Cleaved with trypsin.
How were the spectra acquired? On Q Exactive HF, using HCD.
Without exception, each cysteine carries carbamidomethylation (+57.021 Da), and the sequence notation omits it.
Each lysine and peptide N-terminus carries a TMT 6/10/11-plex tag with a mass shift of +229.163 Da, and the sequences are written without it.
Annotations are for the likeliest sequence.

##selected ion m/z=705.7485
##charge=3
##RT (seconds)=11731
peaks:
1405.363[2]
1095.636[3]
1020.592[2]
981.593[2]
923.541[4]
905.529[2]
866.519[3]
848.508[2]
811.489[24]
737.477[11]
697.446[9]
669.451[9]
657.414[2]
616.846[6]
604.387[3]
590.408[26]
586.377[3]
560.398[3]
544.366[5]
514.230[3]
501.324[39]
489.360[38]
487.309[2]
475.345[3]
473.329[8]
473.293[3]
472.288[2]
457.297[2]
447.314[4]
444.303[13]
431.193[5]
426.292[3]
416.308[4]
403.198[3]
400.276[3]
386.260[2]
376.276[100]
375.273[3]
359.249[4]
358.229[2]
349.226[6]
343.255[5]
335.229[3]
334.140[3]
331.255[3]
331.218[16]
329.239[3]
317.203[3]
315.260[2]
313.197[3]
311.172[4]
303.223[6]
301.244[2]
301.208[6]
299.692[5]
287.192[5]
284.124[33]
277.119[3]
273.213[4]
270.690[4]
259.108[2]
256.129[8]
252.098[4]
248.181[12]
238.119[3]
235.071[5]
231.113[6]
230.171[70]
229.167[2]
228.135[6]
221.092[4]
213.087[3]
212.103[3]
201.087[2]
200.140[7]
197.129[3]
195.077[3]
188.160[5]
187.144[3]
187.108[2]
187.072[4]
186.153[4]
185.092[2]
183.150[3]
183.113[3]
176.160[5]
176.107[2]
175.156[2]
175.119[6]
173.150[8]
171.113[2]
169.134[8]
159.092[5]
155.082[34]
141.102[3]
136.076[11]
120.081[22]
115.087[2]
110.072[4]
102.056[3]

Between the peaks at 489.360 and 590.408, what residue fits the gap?
They sit 101.048 apart, and that matches threonine (T) (residue mass 101.048).

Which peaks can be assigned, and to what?
376.276 -> y1, 489.360 -> y2, 590.408 -> y3, 737.477 -> y4, 866.519 -> y5, 923.541 -> y6, 1020.592 -> y7, 331.218 -> b1, 444.303 -> b2, 501.324 -> b3, 697.446 -> b5, 811.489 -> b6, 981.593 -> b8, 1095.636 -> b9, 359.249 -> y1-NH3, 287.192 -> y3-NH3++, 848.508 -> y5-H2O, 905.529 -> y6-H2O, 426.292 -> b2-H2O, 303.223 -> a1, 416.308 -> a2, 473.329 -> a3, 669.451 -> a5, 155.082 -> int. GP, 169.134 -> int. PV-CO, 171.113 -> int. IG, 187.072 -> int. GE, 197.129 -> int. PV, 200.140 -> int. NI-CO, 212.103 -> int. NP, 228.135 -> int. NI, 259.108 -> int. EF-H2O, 277.119 -> int. EF, 284.124 -> int. PGE, 311.172 -> int. PVN, 334.140 -> int. GEF, 431.193 -> int. PGEF, 102.056 -> immonium E, 120.081 -> immonium F, 230.171 -> tag ion

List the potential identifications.
TIGPVNIGNPGEFTIK (almost certain)